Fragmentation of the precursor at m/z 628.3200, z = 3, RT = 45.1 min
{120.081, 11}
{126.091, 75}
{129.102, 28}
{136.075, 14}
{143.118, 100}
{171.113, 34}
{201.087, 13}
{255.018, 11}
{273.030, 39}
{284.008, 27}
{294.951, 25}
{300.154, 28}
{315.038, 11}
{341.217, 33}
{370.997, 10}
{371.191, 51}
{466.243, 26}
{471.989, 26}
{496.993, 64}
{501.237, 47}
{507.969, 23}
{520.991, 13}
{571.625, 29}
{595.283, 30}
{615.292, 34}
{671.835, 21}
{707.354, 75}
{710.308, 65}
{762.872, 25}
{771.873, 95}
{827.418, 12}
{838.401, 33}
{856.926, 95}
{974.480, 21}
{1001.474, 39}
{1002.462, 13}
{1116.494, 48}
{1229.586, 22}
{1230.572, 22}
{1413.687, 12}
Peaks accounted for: a2 at 143.118, y14^2 at 856.926, y13^2 at 771.873, y12^2 at 707.354, immonium K(ac)-NH3 at 126.091, y6 at 710.308, int. K[Acetyl]EA at 371.191, y9 at 1116.494, y8^2 at 501.237, y8 at 1001.474, b2 at 171.113, y10^2 at 615.292, b3 at 341.217, y7 at 838.401, y5 at 595.283, int. K[Acetyl]E at 300.154, y4 at 466.243, y13-H2O^2 at 762.872, y10 at 1229.586, y11^2 at 671.835, immonium Y at 136.075, int. EA at 201.087, y12 at 1413.687, immonium F at 120.081
Sequence: AVK[Acetyl]EALLDYKDEFSGR
Match confidence: 0.90
Also possible: [Acetyl]-AVKEALLDYKDEFSGR, 0.05
Chemical formula: C84H131N21O28
Calculated mass: 1881.9472 Da
Mass error: -4.8 ppm
Matched intensity: 73%
Bond coverage: 11 of 15
Protein: Cytochrome P450 2E1 (CYP2E1, P05181)
Order not shown by the fragments: A1-V2, F13-R16

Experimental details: The biological material was derived from Homo sapiens. Digestion: trypsin. Fragmentation was done with HCD.